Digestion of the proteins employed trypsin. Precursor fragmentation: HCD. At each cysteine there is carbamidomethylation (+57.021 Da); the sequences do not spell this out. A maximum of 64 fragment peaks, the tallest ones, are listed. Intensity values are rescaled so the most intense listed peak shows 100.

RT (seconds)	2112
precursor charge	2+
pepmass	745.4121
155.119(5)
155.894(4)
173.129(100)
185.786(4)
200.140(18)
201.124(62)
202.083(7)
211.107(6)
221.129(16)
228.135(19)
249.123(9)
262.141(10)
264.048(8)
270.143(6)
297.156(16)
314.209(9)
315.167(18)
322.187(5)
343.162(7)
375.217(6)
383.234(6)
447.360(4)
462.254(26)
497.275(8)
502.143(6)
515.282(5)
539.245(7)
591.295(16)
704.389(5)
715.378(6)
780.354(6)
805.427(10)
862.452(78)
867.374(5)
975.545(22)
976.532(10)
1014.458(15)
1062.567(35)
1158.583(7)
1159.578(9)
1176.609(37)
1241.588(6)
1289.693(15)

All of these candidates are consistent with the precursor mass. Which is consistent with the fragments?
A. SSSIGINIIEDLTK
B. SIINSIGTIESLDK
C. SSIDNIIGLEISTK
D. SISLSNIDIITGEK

B

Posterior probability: 99%
Peaks accounted for: {"173.129": "a2", "200.140": "internal IN-CO", "201.124": "b2", "202.083": "internal NS", "228.135": "internal IN", "262.141": "y2", "297.156": "internal INS-H2O", "314.209": "b3", "315.167": "internal INS", "375.217": "y3", "462.254": "y4", "497.275": "b5-H2O", "515.282": "b5", "591.295": "y5", "704.389": "y6", "805.427": "y7", "862.452": "y8", "975.545": "y9", "1062.567": "y10", "1158.583": "y11-H2O", "1159.578": "y11-NH3", "1176.609": "y11", "1289.693": "y12"}